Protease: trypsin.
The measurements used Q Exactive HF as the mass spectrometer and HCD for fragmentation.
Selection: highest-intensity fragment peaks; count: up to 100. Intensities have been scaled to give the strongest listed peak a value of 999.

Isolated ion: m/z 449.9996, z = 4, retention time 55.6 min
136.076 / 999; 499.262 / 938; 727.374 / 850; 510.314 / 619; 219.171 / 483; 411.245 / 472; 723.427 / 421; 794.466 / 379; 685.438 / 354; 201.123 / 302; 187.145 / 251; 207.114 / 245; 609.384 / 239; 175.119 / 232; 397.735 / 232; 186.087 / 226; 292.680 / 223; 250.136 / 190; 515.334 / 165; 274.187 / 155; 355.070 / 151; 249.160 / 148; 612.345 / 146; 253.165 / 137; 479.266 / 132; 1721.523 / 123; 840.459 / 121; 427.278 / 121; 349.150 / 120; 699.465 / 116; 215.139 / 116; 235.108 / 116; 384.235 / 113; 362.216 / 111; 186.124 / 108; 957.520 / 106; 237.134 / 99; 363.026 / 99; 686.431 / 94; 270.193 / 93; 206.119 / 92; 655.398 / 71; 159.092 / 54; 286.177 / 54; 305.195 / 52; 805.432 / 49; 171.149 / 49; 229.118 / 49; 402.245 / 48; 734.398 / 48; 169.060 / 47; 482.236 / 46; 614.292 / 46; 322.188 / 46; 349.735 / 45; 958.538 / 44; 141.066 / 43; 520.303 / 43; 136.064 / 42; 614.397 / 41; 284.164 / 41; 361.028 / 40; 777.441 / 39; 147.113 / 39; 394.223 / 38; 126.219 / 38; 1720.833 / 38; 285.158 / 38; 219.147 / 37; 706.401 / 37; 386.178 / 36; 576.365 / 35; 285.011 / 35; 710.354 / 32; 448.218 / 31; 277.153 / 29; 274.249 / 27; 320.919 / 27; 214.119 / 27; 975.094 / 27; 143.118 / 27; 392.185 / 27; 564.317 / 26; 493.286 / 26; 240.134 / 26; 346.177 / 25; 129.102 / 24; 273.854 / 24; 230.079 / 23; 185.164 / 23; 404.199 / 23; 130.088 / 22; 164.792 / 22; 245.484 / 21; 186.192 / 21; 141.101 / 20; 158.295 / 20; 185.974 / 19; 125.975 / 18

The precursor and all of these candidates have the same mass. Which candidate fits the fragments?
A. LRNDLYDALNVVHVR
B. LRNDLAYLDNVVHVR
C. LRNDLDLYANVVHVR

Option C. In terms of matched b and y ions, the counts are 13 for A, 13 for B and 19 for C.

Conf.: 99%
Matched peaks: 136.076 [imm Y]; 175.119 [y1]; 186.087 [internal AN]; 186.124 [internal NV-28]; 201.123 [internal DL-28]; 207.114 [internal YA-28]; 214.119 [internal NV]; 229.118 [internal DL]; 230.079 [internal ND]; 235.108 [internal YA]; 237.134 [internal VH]; 249.160 [internal LY-28]; 250.136 [b4^2]; 253.165 [b2-17]; 270.193 [b2]; 274.187 [y2]; 277.153 [internal LY]; 285.158 [internal ANV]; 305.195 [y5^2]; 349.150 [internal YAN]; 362.216 [y6^2]; 384.235 [b3]; 386.178 [internal RND]; 394.223 [y3-17]; 397.735 [y7^2]; 411.245 [y3]; 448.218 [internal YANV]; 479.266 [y8^2]; 482.236 [b4-17]; 493.286 [y4-17]; 499.262 [b4]; 510.314 [y4]; 609.384 [y5]; 612.345 [b5]; 706.401 [y6-17]; 710.354 [b6-17]; 723.427 [y6]; 727.374 [b6]; 777.441 [y7-17]; 794.466 [y7]; 840.459 [b7]; 957.520 [y8]